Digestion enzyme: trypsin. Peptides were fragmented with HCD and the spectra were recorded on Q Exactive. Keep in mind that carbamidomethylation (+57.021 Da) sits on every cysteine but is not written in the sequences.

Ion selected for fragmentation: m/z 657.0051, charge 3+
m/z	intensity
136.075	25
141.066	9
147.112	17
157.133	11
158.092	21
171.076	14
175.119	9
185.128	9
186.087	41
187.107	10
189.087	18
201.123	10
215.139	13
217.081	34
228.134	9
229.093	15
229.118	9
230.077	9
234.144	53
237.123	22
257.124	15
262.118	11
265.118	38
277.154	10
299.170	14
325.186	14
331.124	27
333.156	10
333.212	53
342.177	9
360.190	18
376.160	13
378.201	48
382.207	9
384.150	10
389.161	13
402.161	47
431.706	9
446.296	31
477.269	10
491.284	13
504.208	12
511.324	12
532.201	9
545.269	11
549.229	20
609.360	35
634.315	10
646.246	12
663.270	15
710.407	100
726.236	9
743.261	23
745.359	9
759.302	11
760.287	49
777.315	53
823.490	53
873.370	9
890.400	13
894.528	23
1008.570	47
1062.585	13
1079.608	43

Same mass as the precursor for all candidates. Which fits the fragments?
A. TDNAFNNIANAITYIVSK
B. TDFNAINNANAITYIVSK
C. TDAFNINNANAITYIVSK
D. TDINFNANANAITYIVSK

A

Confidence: secure, 99%
Matched peaks: Y immonium at 136.075, y1 at 147.112, int(IA-CO) at 157.133, int(NA-CO) at 158.092, int(IA) at 185.128, int(NA) at 186.087, int(VS) at 187.107, a2 at 189.087, y4-NH3 2+ at 215.139, b2 at 217.081, int(NI) at 228.134, int(NN) at 229.093, int(DN) at 230.077, y2 at 234.144, int(TY-CO) at 237.123, int(ANA) at 257.124, int(FN) at 262.118, int(TY) at 265.118, int(YI) at 277.154, int(NIA) at 299.170, b3 at 331.124, int(NAF) at 333.156, y3 at 333.212, int(NNI) at 342.177, int(ITY-H2O) at 360.190, int(FNN) at 376.160, int(ITY) at 378.201, b4-H2O at 384.150, b4 at 402.161, y4 at 446.296, int(TYIV) at 477.269, int(ITYI) at 491.284, b5-NH3 at 532.201, b5 at 549.229, y5 at 609.360, b6-NH3 at 646.246, b6 at 663.270, y6 at 710.407, b7-H2O at 759.302, b7-NH3 at 760.287, b7 at 777.315, y7 at 823.490, b8-NH3 at 873.370, b8 at 890.400, y8 at 894.528, y9 at 1008.570, y10-NH3 at 1062.585, y10 at 1079.608